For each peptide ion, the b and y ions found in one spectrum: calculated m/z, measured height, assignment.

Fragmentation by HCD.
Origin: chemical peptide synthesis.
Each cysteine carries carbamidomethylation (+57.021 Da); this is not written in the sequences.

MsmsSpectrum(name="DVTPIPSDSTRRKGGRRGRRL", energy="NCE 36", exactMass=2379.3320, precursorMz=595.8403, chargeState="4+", mz=np.array([689.0703, 215.1026, 619.0247, 722.7528, 316.1503, 519.3207, 656.7193, 755.9023, 778.4775, 329.2170, 132.1019, 288.2030, 413.2031]), height=np.array([100, 37, 33, 32, 15, 10, 5, 2, 2, 1, 1, 1, 1]), annotation=["y(18)^3", "b(2)", "y(16)^3", "y(19)^3", "b(3)", "y(13)^3", "y(17)^3", "b(14)^2", "y(13)^2", "y(5)^2", "y(1)", "y(2)", "b(4)"])

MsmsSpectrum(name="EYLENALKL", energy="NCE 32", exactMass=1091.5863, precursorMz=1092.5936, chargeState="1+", mz=np.array([720.3199, 293.1132, 260.1969, 558.3610, 406.1973, 687.4036, 649.2828, 833.4039, 535.2399, 444.3181, 373.2809, 800.4876, 961.4989]), height=np.array([100, 47, 39, 36, 33, 21, 20, 19, 16, 15, 14, 12, 9]), annotation=["b(6)", "b(2)", "y(2)", "y(5)", "b(3)", "y(6)", "b(5)", "b(7)", "b(4)", "y(4)", "y(3)", "y(7)", "b(8)"])

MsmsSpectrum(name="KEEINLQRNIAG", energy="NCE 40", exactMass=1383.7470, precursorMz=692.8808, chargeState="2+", mz=np.array([885.4901, 1127.6167, 998.5742, 1256.6593, 771.4471, 658.3631, 530.3045, 258.1448, 387.1874, 563.3042, 500.2715, 506.2827, 1125.6011, 614.3144, 147.0764, 727.3985, 855.4570, 619.8462, 1011.5582]), height=np.array([100, 70, 64, 53, 44, 35, 29, 26, 26, 21, 11, 9, 9, 6, 6, 5, 4, 3, 3]), annotation=["y(8)", "y(10)", "y(9)", "y(11)", "y(7)", "y(6)", "y(5)", "b(2)", "b(3)", "b(9)^2", "b(4)", "b(8)^2", "b(9)", "b(5)", "y(2)", "b(6)", "b(7)", "b(10)^2", "b(8)"])

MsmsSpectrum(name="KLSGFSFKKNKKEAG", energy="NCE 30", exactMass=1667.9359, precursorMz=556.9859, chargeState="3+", mz=np.array([714.3857, 770.9277, 532.3090, 646.3519, 774.4468, 670.8697, 761.9407, 633.3719, 242.1863, 895.5036, 451.7745, 697.4194, 147.0764, 568.8248, 642.3589, 404.2140]), height=np.array([100, 60, 13, 10, 10, 9, 8, 7, 7, 5, 5, 5, 4, 3, 3, 3]), annotation=["y(13)^2", "y(14)^2", "y(5)", "y(6)", "y(7)", "y(12)^2", "b(13)^2", "b(11)^2", "b(2)", "b(8)", "y(8)^2", "b(12)^2", "y(2)", "y(10)^2", "y(11)^2", "y(4)"])

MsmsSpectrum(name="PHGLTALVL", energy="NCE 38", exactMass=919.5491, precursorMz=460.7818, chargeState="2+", mz=np.array([577.3093, 235.1190, 132.1019, 690.3933, 405.2245, 292.1404, 231.1703, 506.2722, 789.4617, 289.1583, 412.2554]), height=np.array([100, 54, 45, 40, 24, 23, 21, 11, 2, 1, 1]), annotation=["b(6)", "b(2)", "y(1)", "b(7)", "b(4)", "b(3)", "y(2)", "b(5)", "b(8)", "b(6)^2", "y(8)^2"])

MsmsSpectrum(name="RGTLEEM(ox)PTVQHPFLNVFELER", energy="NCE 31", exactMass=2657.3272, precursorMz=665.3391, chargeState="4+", mz=np.array([693.3566, 546.2882, 933.9620, 1263.6732, 417.2456, 876.9406, 792.4250, 175.1190, 632.3402, 906.4680, 700.8697, 820.3985, 983.4962, 347.1819, 698.3379, 1019.5520, 304.1616, 764.8990, 814.4332, 1400.7321, 516.2449]), height=np.array([100, 62, 43, 34, 33, 25, 20, 18, 17, 16, 13, 11, 11, 11, 10, 8, 7, 7, 6, 6, 3]), annotation=["y(5)", "y(4)", "b(16)^2", "y(10)", "y(3)", "b(15)^2", "y(6)", "y(1)", "y(10)^2", "y(7)", "y(11)^2", "b(14)^2", "b(17)^2", "y(5)^2", "b(12)^2", "y(8)", "y(2)", "y(12)^2", "y(13)^2", "y(11)", "b(9)^2"])

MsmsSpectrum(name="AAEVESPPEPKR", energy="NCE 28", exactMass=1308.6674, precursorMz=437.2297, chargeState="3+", mz=np.array([362.2110, 405.7271, 143.0815, 723.4148, 626.3621, 519.7825, 470.2484, 272.1241, 810.4468, 584.3038, 400.2667, 939.4894, 313.6847, 619.8224, 175.1190, 529.3093, 371.1925, 200.6370, 587.2672, 500.2351]), height=np.array([100, 41, 37, 33, 32, 25, 20, 18, 18, 17, 15, 10, 8, 5, 5, 2, 2, 2, 1, 1]), annotation=["y(6)^2", "y(7)^2", "b(2)", "y(6)", "y(5)", "y(9)^2", "y(8)^2", "b(3)", "y(7)", "y(10)^2", "y(3)", "y(8)", "y(5)^2", "y(11)^2", "y(1)", "y(4)", "b(4)", "y(3)^2", "b(6)", "b(5)"])

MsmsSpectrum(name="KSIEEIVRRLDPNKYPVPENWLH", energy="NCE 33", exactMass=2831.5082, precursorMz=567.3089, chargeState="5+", mz=np.array([156.0768, 447.2613, 398.1928, 795.3784, 670.3882, 269.1608, 569.2831, 560.3248, 614.6793, 775.9361, 698.3256, 455.2401, 839.9836, 647.0302, 680.0530, 991.4996, 921.5153, 747.3804, 216.1343, 700.3876, 517.6265, 458.2609, 556.3328, 894.4468, 1019.5758, 855.4589, 712.4039, 793.4324, 329.2183, 371.2242]), height=np.array([100, 98, 82, 78, 34, 23, 20, 17, 16, 15, 12, 9, 9, 6, 5, 5, 4, 4, 3, 3, 3, 2, 2, 1, 1, 1, 1, 1, 1, 1]), annotation=["y(1)", "b(11)^3", "y(6)^2", "y(6)", "b(11)^2", "y(2)", "y(4)", "b(14)^3", "b(15)^3", "b(13)^2", "y(5)", "y(3)", "b(14)^2", "b(16)^3", "b(17)^3", "y(8)", "b(15)^2", "y(12)^2", "b(2)", "b(6)", "b(13)^3", "b(4)", "b(9)^2", "y(7)", "b(17)^2", "b(21)^3", "b(18)^3", "b(20)^3", "b(3)", "b(9)^3"])

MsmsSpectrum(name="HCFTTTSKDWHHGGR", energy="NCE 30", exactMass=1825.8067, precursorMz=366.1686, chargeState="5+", mz=np.array([426.2208, 289.1619, 298.0968, 213.6140, 563.2797, 282.1435, 540.2601, 432.6966, 375.1831, 175.1190, 445.1653, 749.3590, 864.3860, 496.7441, 273.6101, 394.1917, 590.7839, 232.1404, 360.5092, 427.8743, 331.4985]), height=np.array([100, 89, 83, 60, 30, 30, 30, 27, 26, 22, 21, 16, 16, 15, 11, 10, 8, 7, 6, 2, 2]), annotation=["y(4)", "y(3)", "b(2)", "y(4)^2", "y(5)", "y(5)^2", "y(9)^2", "y(7)^2", "y(6)^2", "y(1)", "b(3)", "y(6)", "y(7)", "y(8)^2", "b(4)^2", "y(10)^3", "y(10)^2", "y(2)", "y(9)^3", "y(11)^3", "y(8)^3"])

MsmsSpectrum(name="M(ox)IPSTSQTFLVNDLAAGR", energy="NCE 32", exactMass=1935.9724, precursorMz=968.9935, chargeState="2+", mz=np.array([1676.8602, 838.9338, 1176.6372, 815.4370, 1075.5895, 716.3686, 928.5211, 1391.7278, 487.2987, 261.1267, 1304.6957, 303.1775, 374.2146, 1492.7754, 1579.8075, 232.1404, 602.3256, 175.1190, 358.1795, 761.3498, 633.2913, 1009.4659]), height=np.array([100, 93, 83, 73, 71, 69, 64, 51, 47, 31, 30, 23, 21, 21, 18, 15, 12, 9, 7, 3, 2, 2]), annotation=["y(16)", "y(16)^2", "y(11)", "y(8)", "y(10)", "y(7)", "y(9)", "y(13)", "y(5)", "b(2)", "y(12)", "y(3)", "y(4)", "y(14)", "y(15)", "y(2)", "y(6)", "y(1)", "b(3)", "b(7)", "b(6)", "b(9)"])